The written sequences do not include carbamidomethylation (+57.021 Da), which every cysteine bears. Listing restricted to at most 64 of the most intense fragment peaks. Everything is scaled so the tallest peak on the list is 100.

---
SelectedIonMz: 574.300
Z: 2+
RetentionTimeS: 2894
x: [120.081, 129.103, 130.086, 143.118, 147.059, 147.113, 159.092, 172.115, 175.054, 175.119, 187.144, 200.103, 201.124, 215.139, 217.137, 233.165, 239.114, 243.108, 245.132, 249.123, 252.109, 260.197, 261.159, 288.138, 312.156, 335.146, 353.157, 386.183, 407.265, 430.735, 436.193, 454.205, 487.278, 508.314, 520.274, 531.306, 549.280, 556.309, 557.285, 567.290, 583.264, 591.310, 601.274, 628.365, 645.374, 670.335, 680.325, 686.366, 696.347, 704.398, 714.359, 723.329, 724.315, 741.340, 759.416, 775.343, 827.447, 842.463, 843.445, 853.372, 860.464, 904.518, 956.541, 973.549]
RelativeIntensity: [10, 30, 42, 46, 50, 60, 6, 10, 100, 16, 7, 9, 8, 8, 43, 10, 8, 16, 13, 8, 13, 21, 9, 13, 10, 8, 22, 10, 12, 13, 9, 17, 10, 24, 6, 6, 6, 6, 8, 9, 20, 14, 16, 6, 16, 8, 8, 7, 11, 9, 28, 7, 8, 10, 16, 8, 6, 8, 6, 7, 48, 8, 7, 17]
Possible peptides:
#1 (+43.01)-MLTNHTFIK [99%]
Modifications: carbamylation on the N-terminus; Backbone bonds with an ion: 8 of 8; From protein: Dual specificity mitogen-activated protein kinase kinase 2 (MAP2K2, P36507); Position in protein: 362-370; Measured neutral mass: 1146.585 Da; Stretches of unproven order: none
Identified fragments: 147.113: y(1)+ +K, 260.197: y(2)+ +I, 407.265: y(3)+ +F, 508.314: y(4)+ +T, 645.374: y(5)+ +H, 759.416: y(6)+ +N, 860.464: y(7)+ +T, 430.735: y(7)++, 973.549: y(8)+ +L, 487.278: y(8)++, 175.054: b(1)+ +(+43.01)-M, 288.138: b(2)+ +L, 741.340: b(6)+, 129.103: y(1)-H2O+, 130.086: y(1)-NH3+, 843.445: y(7)-NH3+, 723.329: b(6)-H2O+, 724.315: b(6)-NH3+, 436.193: b(7)-NH3++, 147.059: a(1)+, 187.144: internal LT-CO, 215.139: internal LT, 233.165: internal FI-CO, 239.114: internal HT, 249.123: internal TF, 252.109: internal NH, 261.159: internal FI, 335.146: internal TNH-H2O, 353.157: internal TNH, 386.183: internal HTF, 454.205: internal TNHT, 120.081: F immonium

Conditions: This sample is of Homo sapiens origin. Experimental condition: clinical group: histologically normal; time: adult; material: monocytes; extract: basic reversed-phase peptide fractionation; method: basic reversed-phase fractionation, LTQ Orbitrap Elite; fraction: 21. Digestion was done with trypsin. The method of fragmentation was HCD.